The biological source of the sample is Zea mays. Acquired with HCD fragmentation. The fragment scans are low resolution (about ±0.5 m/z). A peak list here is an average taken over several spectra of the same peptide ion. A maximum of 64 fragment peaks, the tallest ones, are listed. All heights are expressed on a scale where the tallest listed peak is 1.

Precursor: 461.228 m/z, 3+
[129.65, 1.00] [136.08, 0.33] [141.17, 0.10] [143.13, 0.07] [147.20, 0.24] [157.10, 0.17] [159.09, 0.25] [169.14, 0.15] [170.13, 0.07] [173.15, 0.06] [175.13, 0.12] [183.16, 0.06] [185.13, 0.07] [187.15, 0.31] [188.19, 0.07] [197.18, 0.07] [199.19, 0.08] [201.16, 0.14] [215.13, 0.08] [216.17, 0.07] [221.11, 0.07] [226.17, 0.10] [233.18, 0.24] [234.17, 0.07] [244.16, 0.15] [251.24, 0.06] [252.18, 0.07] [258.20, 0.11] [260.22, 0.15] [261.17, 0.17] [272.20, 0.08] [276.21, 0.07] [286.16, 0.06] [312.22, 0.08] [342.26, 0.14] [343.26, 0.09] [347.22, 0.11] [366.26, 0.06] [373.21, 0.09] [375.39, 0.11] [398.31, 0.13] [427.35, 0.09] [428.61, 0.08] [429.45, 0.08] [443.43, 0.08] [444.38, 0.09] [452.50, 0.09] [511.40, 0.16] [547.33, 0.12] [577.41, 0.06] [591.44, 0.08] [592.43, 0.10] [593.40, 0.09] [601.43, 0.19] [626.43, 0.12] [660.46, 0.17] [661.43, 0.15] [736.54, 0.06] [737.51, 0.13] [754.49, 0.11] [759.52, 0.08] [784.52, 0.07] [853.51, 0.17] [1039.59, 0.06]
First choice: GVDAGEVQDLHNK
Match confidence: very strong, 99%
Mods: none; Monoisotopic mass: 1380.6634 Da
Fragment annotation: 147.20: y1, 261.17: y2, 398.31: y3, 511.40: y4, 626.43: y5, 754.49: y6, 853.51: y7, 1039.59: y9, 157.10: b2, 272.20: b3, 736.54: y6-18, 244.16: a3 or y2-17, 427.35: y7^2 or b9-18^2